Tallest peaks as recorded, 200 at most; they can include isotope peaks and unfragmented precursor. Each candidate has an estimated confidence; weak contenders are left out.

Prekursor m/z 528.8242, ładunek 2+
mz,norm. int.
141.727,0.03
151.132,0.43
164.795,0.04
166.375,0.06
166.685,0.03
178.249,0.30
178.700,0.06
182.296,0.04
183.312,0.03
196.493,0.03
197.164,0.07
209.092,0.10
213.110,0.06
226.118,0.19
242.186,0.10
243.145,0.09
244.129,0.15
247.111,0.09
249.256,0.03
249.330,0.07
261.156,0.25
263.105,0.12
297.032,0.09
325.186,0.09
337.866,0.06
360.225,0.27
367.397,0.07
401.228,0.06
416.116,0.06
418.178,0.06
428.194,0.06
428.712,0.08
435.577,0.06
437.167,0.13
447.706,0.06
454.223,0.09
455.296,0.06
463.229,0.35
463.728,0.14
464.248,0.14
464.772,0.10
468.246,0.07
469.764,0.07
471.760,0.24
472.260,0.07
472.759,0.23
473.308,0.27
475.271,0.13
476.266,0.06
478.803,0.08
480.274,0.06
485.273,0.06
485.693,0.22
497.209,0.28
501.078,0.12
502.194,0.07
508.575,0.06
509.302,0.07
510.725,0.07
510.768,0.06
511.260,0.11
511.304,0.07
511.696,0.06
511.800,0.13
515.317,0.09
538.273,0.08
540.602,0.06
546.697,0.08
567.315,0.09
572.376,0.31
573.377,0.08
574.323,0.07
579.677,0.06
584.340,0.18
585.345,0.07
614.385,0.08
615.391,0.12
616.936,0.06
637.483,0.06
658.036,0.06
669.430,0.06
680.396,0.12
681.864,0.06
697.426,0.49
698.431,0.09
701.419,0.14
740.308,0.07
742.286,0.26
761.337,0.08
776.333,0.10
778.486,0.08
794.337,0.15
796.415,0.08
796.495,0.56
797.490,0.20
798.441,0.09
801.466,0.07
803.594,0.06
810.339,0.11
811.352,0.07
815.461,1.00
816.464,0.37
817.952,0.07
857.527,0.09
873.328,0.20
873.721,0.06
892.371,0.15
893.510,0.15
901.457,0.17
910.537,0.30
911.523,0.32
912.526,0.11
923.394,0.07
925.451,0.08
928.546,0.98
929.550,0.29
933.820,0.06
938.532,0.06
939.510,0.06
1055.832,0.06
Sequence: KLNEVIVNK, probability 0.99
Mods: none
Chemical formula: C47H85N13O14
Calculated monoisotopic mass: 1055.6339 Da
Error: -0.0 ppm
Matched intensity: 45%
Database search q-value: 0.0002
Source protein: Solute carrier family 12 member 6 (SLC12A6, Q9UHW9)
Location: 1089-1097
Organism: Homo sapiens
Matched peaks: 815.461 (y7), 928.546 (y8), 796.495 (b7), 697.426 (b6), 816.464 (y7+i), 911.523 (y8-NH3), 572.376 (y5), 910.537 (b8), 929.550 (y8+i), 473.308 (y4), 360.225 (y3), 261.156 (y2), 584.340 (b5), 893.510 (b8-NH3), 244.129 (y2-NH3), 701.419 (y6), 680.396 (b6-NH3), 912.526 (y8-NH3+i), 464.772 (y8²⁺), 242.186 (b2), 243.145 (y2-H2O), 567.315 (b5-NH3), 798.441 (y7-NH3), 698.431 (b6+i), 573.377 (y5+i), 778.486 (b7-H2O), 585.345 (b5+i), 468.246 (b4-NH3), 485.273 (b4), 455.296 (y4-H2O), 669.430 (a6)

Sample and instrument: Derived from Homo sapiens. Experimental condition: material: CD34-enriched hematopoietic progenitor cells from mobilized blood; clinical group: benign (no hematological malignancy); extract: HLA class I peptides (W6/32 immunoaffinity); method: nano-LC-MS/MS, Orbitrap Fusion Lumos, CID, positive. Measurement was carried out with no protease digestion. Ion dissociation was performed by CID.